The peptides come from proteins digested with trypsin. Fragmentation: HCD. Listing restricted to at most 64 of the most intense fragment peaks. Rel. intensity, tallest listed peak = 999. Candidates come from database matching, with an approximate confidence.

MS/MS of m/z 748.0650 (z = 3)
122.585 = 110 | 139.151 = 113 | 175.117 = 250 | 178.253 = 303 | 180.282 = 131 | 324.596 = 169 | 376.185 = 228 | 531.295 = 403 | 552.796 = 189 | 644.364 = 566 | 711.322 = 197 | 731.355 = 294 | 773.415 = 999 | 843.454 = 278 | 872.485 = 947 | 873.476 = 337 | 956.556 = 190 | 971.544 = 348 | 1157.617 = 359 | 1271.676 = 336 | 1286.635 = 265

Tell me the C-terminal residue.
Arginine (R).

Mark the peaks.
175.117	y1
531.295	y4
644.364	y5
773.415	y6
872.485	y7
971.544	y8
1157.617	y10
1286.635	y11
843.454	b7

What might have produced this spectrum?
IKEETELIEGEVVEIQIDR - 0.95; or IKEETEIIEGEVVEIQIDR - 0.05